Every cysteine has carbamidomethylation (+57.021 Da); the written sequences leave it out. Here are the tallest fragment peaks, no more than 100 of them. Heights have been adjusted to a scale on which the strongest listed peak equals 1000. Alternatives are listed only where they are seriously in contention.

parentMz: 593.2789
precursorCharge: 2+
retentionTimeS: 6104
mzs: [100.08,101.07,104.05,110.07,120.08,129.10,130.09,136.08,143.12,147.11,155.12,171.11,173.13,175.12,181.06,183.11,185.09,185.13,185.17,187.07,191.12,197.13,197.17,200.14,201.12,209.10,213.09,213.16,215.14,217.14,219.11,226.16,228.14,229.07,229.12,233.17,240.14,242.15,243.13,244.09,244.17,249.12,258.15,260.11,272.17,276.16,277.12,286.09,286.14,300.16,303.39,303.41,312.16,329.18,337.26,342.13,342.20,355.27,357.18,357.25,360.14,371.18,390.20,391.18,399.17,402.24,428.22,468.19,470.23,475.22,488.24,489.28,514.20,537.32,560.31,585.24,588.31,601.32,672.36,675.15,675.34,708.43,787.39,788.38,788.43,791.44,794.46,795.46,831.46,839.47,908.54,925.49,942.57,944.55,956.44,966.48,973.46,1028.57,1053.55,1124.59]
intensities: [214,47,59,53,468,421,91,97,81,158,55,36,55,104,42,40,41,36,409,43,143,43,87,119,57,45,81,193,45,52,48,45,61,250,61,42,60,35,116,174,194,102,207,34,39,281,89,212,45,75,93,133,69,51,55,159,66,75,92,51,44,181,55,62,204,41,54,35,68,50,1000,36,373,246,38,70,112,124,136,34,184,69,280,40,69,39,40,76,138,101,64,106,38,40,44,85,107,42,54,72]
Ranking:
* MN(-17.03)GLDAIPDEK (70%)
Fragment assignments:
  104.05 imm M
  129.10 y1-H2O
  130.09 y1-NH3
  147.11 y1
  229.07 b2
  258.15 y2-H2O
  276.16 y2
  286.09 b3
  286.14 int(GLD)
  300.16 int(LDA)
  342.13 int(PDE)
  357.18 int(GLDA)
  371.18 a4
  391.18 y3
  399.17 b4
  470.23 y4-H2O
  488.24 y4
  514.20 b5
  585.24 b6
  601.32 y5
  672.36 y6
  787.39 y7

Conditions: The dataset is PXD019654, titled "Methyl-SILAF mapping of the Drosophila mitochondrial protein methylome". Taxon: Drosophila melanogaster. Enzymatic digestion was performed using trypsin. Frag. method: HCD.